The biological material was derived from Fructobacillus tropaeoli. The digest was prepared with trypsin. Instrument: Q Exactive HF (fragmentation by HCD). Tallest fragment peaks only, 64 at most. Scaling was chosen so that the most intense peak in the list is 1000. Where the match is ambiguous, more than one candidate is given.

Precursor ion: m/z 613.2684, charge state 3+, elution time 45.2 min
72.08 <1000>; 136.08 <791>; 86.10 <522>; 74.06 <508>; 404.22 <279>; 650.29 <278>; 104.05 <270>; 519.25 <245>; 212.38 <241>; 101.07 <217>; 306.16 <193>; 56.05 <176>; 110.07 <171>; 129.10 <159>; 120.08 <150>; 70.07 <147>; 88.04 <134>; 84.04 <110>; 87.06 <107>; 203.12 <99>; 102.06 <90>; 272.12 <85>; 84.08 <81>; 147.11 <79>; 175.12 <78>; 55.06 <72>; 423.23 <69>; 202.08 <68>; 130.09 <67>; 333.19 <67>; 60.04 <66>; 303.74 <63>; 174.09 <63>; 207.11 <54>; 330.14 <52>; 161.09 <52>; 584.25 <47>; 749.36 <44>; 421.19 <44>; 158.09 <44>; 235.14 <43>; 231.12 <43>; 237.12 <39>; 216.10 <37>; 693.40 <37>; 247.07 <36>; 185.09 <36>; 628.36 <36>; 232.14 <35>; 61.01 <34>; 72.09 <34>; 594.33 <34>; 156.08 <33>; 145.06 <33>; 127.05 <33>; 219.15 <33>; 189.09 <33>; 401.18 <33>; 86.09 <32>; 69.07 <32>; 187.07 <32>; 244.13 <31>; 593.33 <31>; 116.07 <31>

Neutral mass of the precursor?
That works out to 1836.783 Da: (m/z − 1.00728) × 3.

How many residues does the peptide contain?
17 residues.

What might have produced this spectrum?
TSTGTYEADYVMDATGR - secure, 99%

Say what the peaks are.
- 60.04: imm S
- 72.08: imm V
- 74.06: a1+
- 84.04: imm E-H2O
- 88.04: imm D
- 102.06: imm E
- 104.05: imm M
- 136.08: imm Y
- 158.09: y1-NH3+
- 161.09: a2+
- 175.12: y1+
- 187.07: internal AD
- 189.09: b2+
- 203.12: internal VM-CO
- 231.12: internal VM
- 232.14: y2+
- 247.07: internal MD
- 272.12: b3-H2O+
- 333.19: y3+
- 404.22: y4+
- 519.25: y5+
- 650.29: y6+
- 749.36: y7+
Likely co-fragmented peptide: NSQAMVAVFEK/2 at m/z 612.31, with y1+ 147.11, b2+ 202.08, b3+ 330.14, b4+ 401.18, y3+ 423.23, y5+ 593.33